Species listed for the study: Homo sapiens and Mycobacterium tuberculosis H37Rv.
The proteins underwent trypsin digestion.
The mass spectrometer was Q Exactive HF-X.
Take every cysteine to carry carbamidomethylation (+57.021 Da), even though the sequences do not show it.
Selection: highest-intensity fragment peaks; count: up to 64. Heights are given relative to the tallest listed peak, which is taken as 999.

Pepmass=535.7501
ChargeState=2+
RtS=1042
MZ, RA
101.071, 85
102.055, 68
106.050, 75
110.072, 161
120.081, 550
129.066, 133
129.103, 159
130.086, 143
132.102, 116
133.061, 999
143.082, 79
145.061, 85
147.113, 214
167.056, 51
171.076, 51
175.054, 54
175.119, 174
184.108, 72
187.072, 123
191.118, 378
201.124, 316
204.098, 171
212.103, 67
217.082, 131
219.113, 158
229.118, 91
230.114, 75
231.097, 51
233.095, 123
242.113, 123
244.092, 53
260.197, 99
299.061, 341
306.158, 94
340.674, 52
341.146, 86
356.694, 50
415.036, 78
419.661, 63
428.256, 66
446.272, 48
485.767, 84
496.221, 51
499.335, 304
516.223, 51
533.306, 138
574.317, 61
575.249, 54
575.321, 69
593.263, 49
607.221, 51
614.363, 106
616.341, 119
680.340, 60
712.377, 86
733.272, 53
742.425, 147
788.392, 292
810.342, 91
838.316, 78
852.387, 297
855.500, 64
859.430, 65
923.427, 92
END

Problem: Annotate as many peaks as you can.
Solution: 120.081 imm F; 175.119 y_1; 191.118 a_2; 219.113 b_2; 244.092 int. AGD; 340.674 y_6++; 446.272 y_4; 533.306 y_5; 607.221 b_6-H2O; 616.341 y_6-CH4SO; 680.340 y_6; 788.392 y_8-CH4SO; 852.387 y_8; 859.430 y_9-CH4SO; 923.427 y_9

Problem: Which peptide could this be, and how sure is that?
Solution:
1. FAGDM[Oxidation]STAVR [0.99]
Likely co-fragmented peptide: TDLQDPVKR, 2+, precursor 536.29. Ions: 217.082 b_2; 499.335 y_4; 614.363 y_5; 742.425 y_6; 855.500 y_7